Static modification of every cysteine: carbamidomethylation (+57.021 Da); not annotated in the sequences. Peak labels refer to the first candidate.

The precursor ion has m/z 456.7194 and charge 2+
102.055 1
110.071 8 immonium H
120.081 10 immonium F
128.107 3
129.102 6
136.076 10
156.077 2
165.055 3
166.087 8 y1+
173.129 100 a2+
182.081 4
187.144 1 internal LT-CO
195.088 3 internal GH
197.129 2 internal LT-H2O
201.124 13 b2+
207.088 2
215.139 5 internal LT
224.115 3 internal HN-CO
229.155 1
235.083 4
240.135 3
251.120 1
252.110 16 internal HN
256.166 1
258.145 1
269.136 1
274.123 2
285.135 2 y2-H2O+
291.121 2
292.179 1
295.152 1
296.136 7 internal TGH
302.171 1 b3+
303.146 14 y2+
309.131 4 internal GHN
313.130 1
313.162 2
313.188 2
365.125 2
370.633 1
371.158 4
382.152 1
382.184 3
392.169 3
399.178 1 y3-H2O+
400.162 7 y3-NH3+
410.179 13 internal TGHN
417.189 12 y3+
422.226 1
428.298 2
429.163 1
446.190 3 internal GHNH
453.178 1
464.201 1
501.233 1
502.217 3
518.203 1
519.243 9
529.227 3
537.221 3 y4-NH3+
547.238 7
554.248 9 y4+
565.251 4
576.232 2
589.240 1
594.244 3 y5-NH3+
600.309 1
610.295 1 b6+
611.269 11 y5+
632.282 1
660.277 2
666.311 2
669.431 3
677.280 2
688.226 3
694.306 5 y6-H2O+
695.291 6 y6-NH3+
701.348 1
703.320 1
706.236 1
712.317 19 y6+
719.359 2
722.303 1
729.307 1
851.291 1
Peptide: SLTGHNHF 99%
Modifications: none; Formula: C40H57N13O12; Theoretical neutral mass: 911.4250 Da; Precursor mass error: -0.8 ppm; Bonds covered: 6 of 7; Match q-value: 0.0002; Protein: Small ribosomal subunit protein RACK1 (rack-1, Q21215); Residues: 64-71; Cleavage: one end was not made by the enzyme

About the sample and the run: The sample was prepared from Caenorhabditis elegans. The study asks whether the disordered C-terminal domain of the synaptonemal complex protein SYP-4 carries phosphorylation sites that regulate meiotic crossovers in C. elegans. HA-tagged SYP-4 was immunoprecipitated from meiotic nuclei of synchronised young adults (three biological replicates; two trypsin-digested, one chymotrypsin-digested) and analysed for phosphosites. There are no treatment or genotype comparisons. Peptides were produced with chymotrypsin as the protease.